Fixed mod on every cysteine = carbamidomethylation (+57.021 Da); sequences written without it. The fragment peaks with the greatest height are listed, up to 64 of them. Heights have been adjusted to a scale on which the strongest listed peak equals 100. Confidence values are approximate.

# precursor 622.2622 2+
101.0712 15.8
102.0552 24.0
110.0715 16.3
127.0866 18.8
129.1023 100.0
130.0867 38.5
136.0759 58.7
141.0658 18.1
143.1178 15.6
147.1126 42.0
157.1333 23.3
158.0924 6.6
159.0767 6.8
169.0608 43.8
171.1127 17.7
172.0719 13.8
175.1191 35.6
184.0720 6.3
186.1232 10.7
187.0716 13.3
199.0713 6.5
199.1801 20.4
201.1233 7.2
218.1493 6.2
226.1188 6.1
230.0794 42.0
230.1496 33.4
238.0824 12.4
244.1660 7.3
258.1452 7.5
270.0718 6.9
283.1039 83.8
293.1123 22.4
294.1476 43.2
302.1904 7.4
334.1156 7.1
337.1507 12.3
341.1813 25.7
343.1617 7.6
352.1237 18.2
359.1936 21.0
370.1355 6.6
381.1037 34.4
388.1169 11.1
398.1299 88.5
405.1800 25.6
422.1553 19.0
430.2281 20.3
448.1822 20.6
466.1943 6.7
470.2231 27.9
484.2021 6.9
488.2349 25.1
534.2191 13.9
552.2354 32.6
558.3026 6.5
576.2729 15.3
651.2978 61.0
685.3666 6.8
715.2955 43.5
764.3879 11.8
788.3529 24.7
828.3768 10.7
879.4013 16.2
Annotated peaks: 147.1126 y1 +K, 294.1476 y2 +M[Oxidation], 552.2354 y4 +EE, 715.2955 y5 +Y, 828.3768 y6 +L, 187.0716 b2 +EG, 129.1023 y1-H2O, 130.0867 y1-NH3, 230.1496 y2-CH4SO, 359.1936 y3-CH4SO, 405.1800 y3-H2O, 488.2349 y4-CH4SO, 534.2191 y4-H2O, 651.2978 y5-CH4SO, 169.0608 b2-H2O, 283.1039 b3-H2O, 398.1299 b4-H2O, 102.0552 a1, 159.0767 a2, 343.1617 int(NDL), 422.1553 int(YEE), 136.0759 immonium Y
Plausible peptides:
1) EGNDLYEEM[Oxidation]K (0.99)
Elemental formula: C51H78N12O22S
Backbone bonds with an ion: 6 of 9
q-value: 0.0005
Taxon: Phaeodactylum tricornutum
Neutral mass: 1242.510 Da

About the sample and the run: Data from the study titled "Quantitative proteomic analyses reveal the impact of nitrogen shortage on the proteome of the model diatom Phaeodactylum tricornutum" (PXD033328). Sampled organism(s): Phaeodactylum tricornutum. Experimental condition: strain: Pt1 CCMP2561; material: cells; time: 7 days. Protease: trypsin. Mass spectrometer: Q Exactive HF. Fragmentation method: HCD.